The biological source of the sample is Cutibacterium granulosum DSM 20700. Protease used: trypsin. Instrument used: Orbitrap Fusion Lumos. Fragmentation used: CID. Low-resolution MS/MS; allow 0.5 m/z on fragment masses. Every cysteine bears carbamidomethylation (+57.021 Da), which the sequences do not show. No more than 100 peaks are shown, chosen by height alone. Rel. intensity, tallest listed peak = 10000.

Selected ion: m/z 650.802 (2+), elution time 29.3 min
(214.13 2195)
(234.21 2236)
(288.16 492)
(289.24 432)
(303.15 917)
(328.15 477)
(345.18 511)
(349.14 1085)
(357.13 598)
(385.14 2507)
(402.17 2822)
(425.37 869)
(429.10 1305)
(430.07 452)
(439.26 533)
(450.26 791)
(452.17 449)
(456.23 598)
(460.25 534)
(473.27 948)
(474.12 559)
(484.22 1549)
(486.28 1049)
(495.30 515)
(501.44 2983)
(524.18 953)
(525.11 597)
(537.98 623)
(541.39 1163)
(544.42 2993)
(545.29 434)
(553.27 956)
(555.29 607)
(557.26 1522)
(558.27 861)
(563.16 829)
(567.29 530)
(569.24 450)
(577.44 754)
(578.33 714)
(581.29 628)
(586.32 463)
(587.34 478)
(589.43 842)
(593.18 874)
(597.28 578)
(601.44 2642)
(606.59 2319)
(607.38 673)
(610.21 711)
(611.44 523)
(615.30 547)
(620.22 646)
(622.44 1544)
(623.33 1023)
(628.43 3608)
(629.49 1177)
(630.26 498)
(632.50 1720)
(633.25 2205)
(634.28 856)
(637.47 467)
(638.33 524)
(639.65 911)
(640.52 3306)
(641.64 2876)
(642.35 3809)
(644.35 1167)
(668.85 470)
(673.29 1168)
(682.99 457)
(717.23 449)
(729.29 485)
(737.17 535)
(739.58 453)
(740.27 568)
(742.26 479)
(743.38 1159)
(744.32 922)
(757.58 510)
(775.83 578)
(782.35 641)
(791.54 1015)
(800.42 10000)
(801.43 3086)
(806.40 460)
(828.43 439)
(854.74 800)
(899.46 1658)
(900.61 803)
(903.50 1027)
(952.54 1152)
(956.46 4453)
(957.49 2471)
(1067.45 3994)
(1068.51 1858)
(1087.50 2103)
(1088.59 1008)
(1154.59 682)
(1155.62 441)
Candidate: VNMGVGDAAHDSK
Confidence in the match: firm, 99%
Modifications: none | Molecular formula: C52H85N17O20S | Calculated mass: 1299.5877 Da | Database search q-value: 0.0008 | Source protein: Large ribosomal subunit protein uL5 (rplE, U1ETN9) | Species: Cutibacterium granulosum | Measured neutral mass: 1299.589 Da | Cleavage: one end was not made by the enzyme | Order not fixed by the main ion series: none
What each peak is: 800.42 y8, 956.46 y10, 1067.45 b11, 628.43 y6, 801.43 y8 isotope, 544.42 y11²⁺, 402.17 b4, 601.44 y12²⁺, 385.14 b4-NH3, 957.49 y10 isotope, 234.21 y2, 214.13 b2, 1087.50 y11, 1068.51 b11 isotope, 899.46 y9, 484.22 b5-NH3, 557.26 y5, 629.49 y6 isotope, 673.29 b7, 743.38 y7, 952.54 b10, 349.14 y3, 486.28 y4, 1088.59 y11 isotope, 473.27 a5, 900.61 y9 isotope, 450.26 y9²⁺, 1154.59 b12, 782.35 y8-H2O, 345.18 b3, 328.15 b3-NH3, 1155.62 b12 isotope